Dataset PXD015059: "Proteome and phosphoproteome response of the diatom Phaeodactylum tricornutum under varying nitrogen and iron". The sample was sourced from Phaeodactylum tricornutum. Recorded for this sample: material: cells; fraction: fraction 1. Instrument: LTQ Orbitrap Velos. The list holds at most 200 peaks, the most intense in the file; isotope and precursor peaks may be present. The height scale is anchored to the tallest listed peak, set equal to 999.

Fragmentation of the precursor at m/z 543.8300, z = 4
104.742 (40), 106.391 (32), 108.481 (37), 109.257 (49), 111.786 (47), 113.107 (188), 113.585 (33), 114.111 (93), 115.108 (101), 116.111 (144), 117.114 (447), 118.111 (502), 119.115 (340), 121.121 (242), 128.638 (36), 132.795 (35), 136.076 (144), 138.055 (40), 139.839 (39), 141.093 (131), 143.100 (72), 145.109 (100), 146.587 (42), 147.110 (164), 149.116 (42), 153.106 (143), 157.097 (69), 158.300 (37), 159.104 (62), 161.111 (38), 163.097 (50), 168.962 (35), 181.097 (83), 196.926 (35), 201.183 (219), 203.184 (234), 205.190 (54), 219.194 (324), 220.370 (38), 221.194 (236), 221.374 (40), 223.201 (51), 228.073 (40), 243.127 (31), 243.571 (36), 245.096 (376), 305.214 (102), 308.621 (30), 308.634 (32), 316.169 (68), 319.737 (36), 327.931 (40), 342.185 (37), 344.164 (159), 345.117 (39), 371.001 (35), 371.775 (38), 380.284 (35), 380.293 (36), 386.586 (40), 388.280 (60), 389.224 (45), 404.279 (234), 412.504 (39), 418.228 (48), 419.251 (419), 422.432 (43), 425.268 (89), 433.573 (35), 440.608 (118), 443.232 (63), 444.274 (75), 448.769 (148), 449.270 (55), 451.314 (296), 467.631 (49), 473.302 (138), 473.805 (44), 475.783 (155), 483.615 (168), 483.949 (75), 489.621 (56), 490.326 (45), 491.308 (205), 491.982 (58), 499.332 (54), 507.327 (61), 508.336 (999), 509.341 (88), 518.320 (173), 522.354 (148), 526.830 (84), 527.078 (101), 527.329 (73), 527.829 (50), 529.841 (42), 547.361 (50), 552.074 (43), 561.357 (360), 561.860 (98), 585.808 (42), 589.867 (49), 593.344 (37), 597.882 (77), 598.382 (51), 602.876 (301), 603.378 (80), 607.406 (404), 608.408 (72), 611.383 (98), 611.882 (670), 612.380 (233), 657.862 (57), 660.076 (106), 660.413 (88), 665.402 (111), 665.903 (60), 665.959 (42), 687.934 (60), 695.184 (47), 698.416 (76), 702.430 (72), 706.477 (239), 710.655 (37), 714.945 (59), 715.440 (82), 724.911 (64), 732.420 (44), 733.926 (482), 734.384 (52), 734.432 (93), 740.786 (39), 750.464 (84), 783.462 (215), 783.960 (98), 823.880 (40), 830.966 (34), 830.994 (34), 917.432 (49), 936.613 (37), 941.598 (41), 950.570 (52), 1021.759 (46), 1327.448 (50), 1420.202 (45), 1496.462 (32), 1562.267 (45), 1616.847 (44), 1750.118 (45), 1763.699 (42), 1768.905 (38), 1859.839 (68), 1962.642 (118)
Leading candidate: [+304.2054]-VSPTK[+304.2054]TPM[+15.9949]VVGK[+304.2054]
ID confidence: 85%
Lower-ranked matches: [+304.2054]-VSPTK[+304.2054]TP[+15.9949]MVVGK[+304.2054] (prob. 15%)
Monoisotopic mass: 2171.3116 Da; Error: -9.5 ppm; Cleavages seen: 8 of 11; Observed mass: 2171.291 Da; Order taken from the database: P3-K5, P7-M8
Labelled peaks for the first candidate:
reporter	113.11
reporter	114.11
reporter	115.11
reporter	116.11
reporter	117.11
reporter	118.11
reporter	119.12
reporter	121.12
whole tag	305.21
int PM[+15.9949]V	344.16
b1+	404.28
int PM[+15.9949]VV	443.23
y1+	451.31
b2-H2O+	473.30
y6++	475.78
y2-H2O+	490.33
b2+	491.31
y2+	508.34
y2+ isotope	509.34
precursor-CH4SO++++	527.83
b5++	561.36
b5++ isotope	561.86
b6-H2O++	602.88
b6-H2O++ isotope	603.38
y3+	607.41
y3+ isotope	608.41
b6++	611.88
b6++ isotope	612.38
y4+	706.48
b8-H2O++	724.91
b8++	733.93
b8++ isotope	734.43
b9++	783.46
b9++ isotope	783.96
y6+	950.57